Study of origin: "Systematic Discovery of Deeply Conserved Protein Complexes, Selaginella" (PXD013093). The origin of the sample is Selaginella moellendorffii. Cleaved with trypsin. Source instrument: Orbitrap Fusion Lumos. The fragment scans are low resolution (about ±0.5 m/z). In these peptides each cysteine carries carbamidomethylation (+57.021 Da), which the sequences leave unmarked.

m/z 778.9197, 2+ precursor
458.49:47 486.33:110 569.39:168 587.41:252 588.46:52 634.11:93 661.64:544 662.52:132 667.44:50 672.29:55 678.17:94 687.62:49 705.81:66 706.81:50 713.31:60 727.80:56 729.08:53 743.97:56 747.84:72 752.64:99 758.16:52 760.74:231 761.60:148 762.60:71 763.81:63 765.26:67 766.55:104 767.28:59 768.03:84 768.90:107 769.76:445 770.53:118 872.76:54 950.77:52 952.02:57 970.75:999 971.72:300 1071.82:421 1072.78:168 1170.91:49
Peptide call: SDLGLTPSNDGIVIR (90%)
Modifications: none
Theoretical neutral mass: 1555.8206 Da
Error: +2.7 ppm
Share of listed intensity explained: 53%
Bonds covered: 4 of 14
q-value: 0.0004
Source protein: Ribosome-recycling factor, chloroplastic (SELMODRAFT_124362, D8R2J3)
Protein positions: 96-110
Taxon: Selaginella moellendorffii
Fragment matches:
458.49 47 a5
486.33 110 b5
569.39 168 b6-18
587.41 252 b6
588.46 52 b6+i
634.11 93 ?
661.64 544 ?
662.52 132 ?
667.44 50 ?
672.29 55 ?
678.17 94 y13(2+)
687.62 49 ?
705.81 66 ?
706.81 50 ?
713.31 60 ?
727.80 56 ?
729.08 53 ?
743.97 56 ?
747.84 72 ?
752.64 99 ?
758.16 52 ?
760.74 231 ?
761.60 148 ?
762.60 71 ?
763.81 63 ?
765.26 67 ?
766.55 104 ?
767.28 59 ?
768.03 84 ?
768.90 107 ?
769.76 445 p-18(2+)
770.53 118 ?
872.76 54 ?
950.77 52 ?
952.02 57 ?
970.75 999 y9
971.72 300 y9+i
1071.82 421 y10
1072.78 168 y10+i
1170.91 49 b12